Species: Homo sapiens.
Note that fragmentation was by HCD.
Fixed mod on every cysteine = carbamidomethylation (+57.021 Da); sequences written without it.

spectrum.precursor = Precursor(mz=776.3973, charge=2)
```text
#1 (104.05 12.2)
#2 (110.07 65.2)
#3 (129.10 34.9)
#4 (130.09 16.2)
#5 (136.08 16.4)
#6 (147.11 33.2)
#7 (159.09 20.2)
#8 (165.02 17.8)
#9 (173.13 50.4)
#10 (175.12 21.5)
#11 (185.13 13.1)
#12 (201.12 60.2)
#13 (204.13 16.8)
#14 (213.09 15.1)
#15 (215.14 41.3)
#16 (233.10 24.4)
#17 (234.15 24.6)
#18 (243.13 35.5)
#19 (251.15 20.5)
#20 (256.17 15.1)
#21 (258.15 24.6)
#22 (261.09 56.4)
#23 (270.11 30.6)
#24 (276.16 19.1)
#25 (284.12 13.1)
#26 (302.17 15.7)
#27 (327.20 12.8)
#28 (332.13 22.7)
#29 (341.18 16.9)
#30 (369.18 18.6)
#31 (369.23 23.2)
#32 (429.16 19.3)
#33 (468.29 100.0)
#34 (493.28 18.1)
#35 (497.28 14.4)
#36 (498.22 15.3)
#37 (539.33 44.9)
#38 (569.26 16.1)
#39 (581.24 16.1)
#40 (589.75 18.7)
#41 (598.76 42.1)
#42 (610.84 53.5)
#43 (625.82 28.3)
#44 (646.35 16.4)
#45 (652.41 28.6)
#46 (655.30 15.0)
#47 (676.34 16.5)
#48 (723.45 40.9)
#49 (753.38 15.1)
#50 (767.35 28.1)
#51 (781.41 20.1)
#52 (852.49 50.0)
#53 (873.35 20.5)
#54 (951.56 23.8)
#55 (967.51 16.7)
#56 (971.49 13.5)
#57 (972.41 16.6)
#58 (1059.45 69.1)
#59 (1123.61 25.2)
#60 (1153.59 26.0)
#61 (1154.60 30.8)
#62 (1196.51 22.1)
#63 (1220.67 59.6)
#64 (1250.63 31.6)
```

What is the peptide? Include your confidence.
MEAPGDVEALAPPVR
Est. probability: 99%

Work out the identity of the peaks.
y4+ 468.29
y12+ 1220.67
b2+ 261.09
y12++ 610.84
y8+ 852.49
y5+ 539.33
y7+ 723.45
internal-PGD 270.11
y6+ 652.41
y11+ 1123.61
a2+ 233.10
y9+ 951.56
b3+ 332.13
y1+ 175.12
internal-PGDV 369.18
y13++ 646.35
internal-PGDVEA 569.26
internal-PGDVE 498.22
internal-ALA 256.17
imm. M 104.05

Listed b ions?
b2 and b3.